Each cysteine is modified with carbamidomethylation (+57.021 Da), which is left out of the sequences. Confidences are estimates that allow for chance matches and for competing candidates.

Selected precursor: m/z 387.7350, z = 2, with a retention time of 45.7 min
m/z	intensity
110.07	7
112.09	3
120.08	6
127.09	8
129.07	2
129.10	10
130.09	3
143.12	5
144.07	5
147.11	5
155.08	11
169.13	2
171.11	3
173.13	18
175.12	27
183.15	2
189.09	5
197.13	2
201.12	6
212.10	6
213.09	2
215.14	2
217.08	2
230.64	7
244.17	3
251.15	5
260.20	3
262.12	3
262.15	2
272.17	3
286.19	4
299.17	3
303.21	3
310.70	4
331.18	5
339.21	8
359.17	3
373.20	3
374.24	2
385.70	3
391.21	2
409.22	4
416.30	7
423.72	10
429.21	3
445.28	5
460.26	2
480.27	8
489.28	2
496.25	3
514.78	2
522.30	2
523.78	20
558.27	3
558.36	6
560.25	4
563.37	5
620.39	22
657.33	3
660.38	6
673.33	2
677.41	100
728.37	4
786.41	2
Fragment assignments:
ion	m/z
y(1)	175.12
y(2)	303.21
y(3)	416.30
y(4)	563.37
y(5)	620.39
y(5)++	310.70
y(6)	677.41
y(6)++	339.21
b(2)	155.08
b(3)	212.10
b(4)	359.17
y(2)-NH3	286.19
y(6)-NH3	660.38
a(2)	127.09
a(4)	331.18
int. GGF	262.12
immonium R-NH3	112.09
immonium F	120.08
Plausible peptides: {"PGGFIKR": "confident"}
Modifications: none
Calculated mass: 773.4548 Da
Bonds covered: 6 of 6
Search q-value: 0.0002
Protein: Polyribonucleotide nucleotidyltransferase (pnp, A0A857DHG3)
Location: 75-81
Taxon: Dehalobacter restrictus
Measured neutral mass: 773.455 Da
Cleavage: one end was not made by the enzyme

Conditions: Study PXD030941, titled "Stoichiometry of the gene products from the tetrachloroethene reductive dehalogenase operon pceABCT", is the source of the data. The sample under study is from Dehalobacter restrictus. Protein cleavage by trypsin. Spectra from Orbitrap Exploris 480, fragmentation method HCD.